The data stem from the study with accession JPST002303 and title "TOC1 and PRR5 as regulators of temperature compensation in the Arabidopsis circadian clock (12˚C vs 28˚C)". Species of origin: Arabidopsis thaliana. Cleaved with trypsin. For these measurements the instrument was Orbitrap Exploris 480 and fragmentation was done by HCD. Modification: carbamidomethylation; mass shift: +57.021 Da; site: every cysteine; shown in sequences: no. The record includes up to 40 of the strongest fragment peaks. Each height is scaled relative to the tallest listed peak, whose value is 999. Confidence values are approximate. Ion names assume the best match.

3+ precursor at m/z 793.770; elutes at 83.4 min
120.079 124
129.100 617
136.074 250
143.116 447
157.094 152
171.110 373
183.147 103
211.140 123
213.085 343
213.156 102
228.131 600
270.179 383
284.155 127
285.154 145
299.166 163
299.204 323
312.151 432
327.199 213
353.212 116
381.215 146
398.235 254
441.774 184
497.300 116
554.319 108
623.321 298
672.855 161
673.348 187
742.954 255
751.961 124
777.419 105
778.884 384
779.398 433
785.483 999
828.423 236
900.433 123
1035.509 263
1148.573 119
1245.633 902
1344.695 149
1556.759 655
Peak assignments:
129.100: y1-H2O
143.116: a2
171.110: b2
228.131: b3
270.179: int. GLV
285.154: int. GVQ
299.166: int. QGL
299.204: a4
312.151: int. VPD
327.199: b4
398.235: int. VQGL
623.321: y10 2+
672.855: y11 2+
777.419: y6
778.884: y13 2+
828.423: y14 2+
1035.509: y8
1148.573: y9
1245.633: y10
1344.695: y11
Proposed peptide: AVGVQGLVVPDVPLEETEMLRK - 0.90
Molecular formula: C105H179N27O33S | Monoisotopic mass: 2378.2879 Da | Share of listed intensity explained: 58% | Bond coverage: 10 of 21 | Residues the ladder does not order: A1-V2, Q5-V8, P10-D11, T17-K22